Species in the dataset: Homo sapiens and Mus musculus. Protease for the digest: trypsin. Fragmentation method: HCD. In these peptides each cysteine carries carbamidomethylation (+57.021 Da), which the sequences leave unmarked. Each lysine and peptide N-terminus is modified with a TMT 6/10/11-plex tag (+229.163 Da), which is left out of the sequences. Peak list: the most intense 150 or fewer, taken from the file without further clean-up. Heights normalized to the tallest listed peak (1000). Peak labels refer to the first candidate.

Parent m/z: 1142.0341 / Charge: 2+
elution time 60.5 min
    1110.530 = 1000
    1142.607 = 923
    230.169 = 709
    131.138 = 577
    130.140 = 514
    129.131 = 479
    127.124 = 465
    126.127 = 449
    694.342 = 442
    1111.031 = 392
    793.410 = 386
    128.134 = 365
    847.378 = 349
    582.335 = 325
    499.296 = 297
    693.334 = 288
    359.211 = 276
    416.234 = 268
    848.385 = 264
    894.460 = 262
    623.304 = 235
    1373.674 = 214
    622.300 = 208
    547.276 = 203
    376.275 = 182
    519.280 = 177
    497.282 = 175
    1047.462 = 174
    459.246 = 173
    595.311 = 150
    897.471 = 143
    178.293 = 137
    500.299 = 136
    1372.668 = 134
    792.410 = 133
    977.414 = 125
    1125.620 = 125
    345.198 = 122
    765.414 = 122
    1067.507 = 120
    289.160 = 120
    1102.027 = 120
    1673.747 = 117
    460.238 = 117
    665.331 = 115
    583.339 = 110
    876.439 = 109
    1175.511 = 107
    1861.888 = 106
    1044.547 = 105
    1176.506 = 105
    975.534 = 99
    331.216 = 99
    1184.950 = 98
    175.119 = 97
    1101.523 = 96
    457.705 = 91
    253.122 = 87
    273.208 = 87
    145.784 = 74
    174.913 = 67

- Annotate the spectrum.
  175.12 (y(1)+ +R), 289.16 (y(3)+ +GG), 499.30 (y(5)+ +PL), 359.21 (b(1)+ +E), 416.23 (b(2)+ +G), 547.28 (b(3)+ +M), 847.38 (b(6)+ +GQD), 1047.46 (b(8)+ +EA), 1175.51 (b(9)+ +Q), 582.34 (y(6)-CH4SO+), 897.47 (y(9)-CH4SO+), 1044.55 (y(10)-CH4SO+), 331.22 (a(1)+), 519.28 (a(3)+), 230.17 (tag ion), 126.13 (reporter), 127.12 (reporter), 128.13 (reporter), 129.13 (reporter), 130.14 (reporter), 131.14 (reporter), 500.30 (y(5)+ 13C), 583.34 (y(6)-CH4SO+ 13C), 848.39 (b(6)+ 13C), 1176.51 (b(9)+ 13C)

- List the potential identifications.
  {"EGMGQDEAQFSVEM[+15.9949]PLGGR": "99%"}

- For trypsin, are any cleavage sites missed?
  No site was missed.

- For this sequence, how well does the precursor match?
  Using the theoretical m/z of 1142.0328, one obtains an error of +1.1 ppm.

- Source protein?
  Splicing factor Cactin (Cactin, Q9CS00, Mus musculus), residues 626 to 644.